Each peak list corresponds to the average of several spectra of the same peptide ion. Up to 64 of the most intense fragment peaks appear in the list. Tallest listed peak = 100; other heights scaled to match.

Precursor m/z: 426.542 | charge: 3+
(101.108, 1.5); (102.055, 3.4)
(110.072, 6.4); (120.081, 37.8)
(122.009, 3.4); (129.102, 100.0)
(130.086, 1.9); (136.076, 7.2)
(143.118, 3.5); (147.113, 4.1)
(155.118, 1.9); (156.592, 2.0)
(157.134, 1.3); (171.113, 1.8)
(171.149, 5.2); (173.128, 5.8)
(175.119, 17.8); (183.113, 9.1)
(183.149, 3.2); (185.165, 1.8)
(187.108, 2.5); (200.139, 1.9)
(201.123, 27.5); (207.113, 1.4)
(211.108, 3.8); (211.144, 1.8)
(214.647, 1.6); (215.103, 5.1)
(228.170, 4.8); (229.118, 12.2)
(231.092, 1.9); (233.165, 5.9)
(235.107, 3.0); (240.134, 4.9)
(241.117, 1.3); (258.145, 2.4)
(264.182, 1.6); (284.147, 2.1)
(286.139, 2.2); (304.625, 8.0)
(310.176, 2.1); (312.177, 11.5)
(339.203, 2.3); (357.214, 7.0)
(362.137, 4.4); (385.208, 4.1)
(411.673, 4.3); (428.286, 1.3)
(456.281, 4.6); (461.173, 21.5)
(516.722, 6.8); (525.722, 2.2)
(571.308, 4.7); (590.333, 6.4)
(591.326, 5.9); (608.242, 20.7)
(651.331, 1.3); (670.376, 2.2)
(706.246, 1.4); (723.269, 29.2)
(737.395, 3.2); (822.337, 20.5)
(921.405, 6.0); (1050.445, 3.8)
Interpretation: VKEVVDFC[+45.9877]HR [secure]
Calculated mass: 1276.6056 Da
Protein's organism: Escherichia coli
Order taken from the database: V1-K2
Peak assignments:
(101.108, 1.5) = K immonium; (102.055, 3.4) = E immonium
(110.072, 6.4) = H immonium; (120.081, 37.8) = F immonium
(122.009, 3.4) = unassigned; (129.102, 100.0) = unassigned
(130.086, 1.9) = unassigned; (136.076, 7.2) = unassigned
(143.118, 3.5) = unassigned; (147.113, 4.1) = unassigned
(155.118, 1.9) = unassigned; (156.592, 2.0) = y2 2+
(157.134, 1.3) = unassigned; (171.113, 1.8) = unassigned
(171.149, 5.2) = unassigned; (173.128, 5.8) = unassigned
(175.119, 17.8) = y1; (183.113, 9.1) = unassigned
(183.149, 3.2) = unassigned; (185.165, 1.8) = unassigned
(187.108, 2.5) = internal VD-CO; (200.139, 1.9) = unassigned
(201.123, 27.5) = internal EV-CO; (207.113, 1.4) = unassigned
(211.108, 3.8) = internal EV-H2O; (211.144, 1.8) = b2-NH3
(214.647, 1.6) = unassigned; (215.103, 5.1) = internal VD
(228.170, 4.8) = b2; (229.118, 12.2) = internal EV
(231.092, 1.9) = y3 2+; (233.165, 5.9) = unassigned
(235.107, 3.0) = unassigned; (240.134, 4.9) = internal KE-H2O
(241.117, 1.3) = unassigned; (258.145, 2.4) = internal KE
(264.182, 1.6) = unassigned; (284.147, 2.1) = unassigned
(286.139, 2.2) = unassigned; (304.625, 8.0) = y4 2+
(310.176, 2.1) = unassigned; (312.177, 11.5) = y2
(339.203, 2.3) = b3-H2O; (357.214, 7.0) = b3
(362.137, 4.4) = y5 2+; (385.208, 4.1) = unassigned
(411.673, 4.3) = y6 2+; (428.286, 1.3) = a4
(456.281, 4.6) = b4; (461.173, 21.5) = y3
(516.722, 6.8) = y8-H2O 2+; (525.722, 2.2) = unassigned
(571.308, 4.7) = unassigned; (590.333, 6.4) = unassigned
(591.326, 5.9) = unassigned; (608.242, 20.7) = y4
(651.331, 1.3) = unassigned; (670.376, 2.2) = b6
(706.246, 1.4) = y5-NH3; (723.269, 29.2) = y5
(737.395, 3.2) = unassigned; (822.337, 20.5) = y6
(921.405, 6.0) = y7; (1050.445, 3.8) = y8

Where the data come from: The sample originates from Escherichia coli. Method used for fragmentation: HCD.